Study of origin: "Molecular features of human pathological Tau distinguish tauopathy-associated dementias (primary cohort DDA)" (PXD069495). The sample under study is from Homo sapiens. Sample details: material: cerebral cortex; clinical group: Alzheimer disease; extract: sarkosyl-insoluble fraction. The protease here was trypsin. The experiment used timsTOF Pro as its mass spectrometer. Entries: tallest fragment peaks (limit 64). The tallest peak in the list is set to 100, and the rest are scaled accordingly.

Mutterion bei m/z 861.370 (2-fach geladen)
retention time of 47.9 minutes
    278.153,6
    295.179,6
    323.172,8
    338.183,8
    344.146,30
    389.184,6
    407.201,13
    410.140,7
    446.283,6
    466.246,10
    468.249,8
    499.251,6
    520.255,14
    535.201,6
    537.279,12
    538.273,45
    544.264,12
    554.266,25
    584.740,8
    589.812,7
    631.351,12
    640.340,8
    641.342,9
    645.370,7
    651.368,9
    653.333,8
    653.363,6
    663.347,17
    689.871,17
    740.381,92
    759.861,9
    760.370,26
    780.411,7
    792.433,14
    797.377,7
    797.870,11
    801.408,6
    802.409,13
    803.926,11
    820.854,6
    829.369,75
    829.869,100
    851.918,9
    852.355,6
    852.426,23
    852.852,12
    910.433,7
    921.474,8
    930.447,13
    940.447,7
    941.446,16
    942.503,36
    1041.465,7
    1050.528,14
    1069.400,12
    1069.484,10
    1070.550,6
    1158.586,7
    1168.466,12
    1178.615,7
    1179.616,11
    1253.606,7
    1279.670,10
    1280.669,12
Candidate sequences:
1. KMEM[Oxidation]EM[Oxidation]EQVFEMK 60%
2. KM[Oxidation]EM[Oxidation]EMEQVFEMK 25%
These differ only in where the modification sits.
From protein: Septin-7 (SEPTIN7, Q16181)
Location: 352-364
Measured neutral mass: 1720.725 Da
Fragment assignments, assuming the first: [(278.153, "y2 +MK"), (407.201, "y3 +E"), (554.266, "y4 +F"), (653.333, "y5 +V"), (910.433, "y7 +EQ"), (389.184, "b3 +KME"), (1069.400, "b8"), (535.201, "b8^2+"), (1168.466, "b9 +V"), (584.740, "b9^2+"), (829.369, "prec-CH4SO^2+"), (852.355, "prec-H2O^2+"), (852.852, "prec-NH3^2+"), (829.869, "prec-CH4SO^2+ iso1")]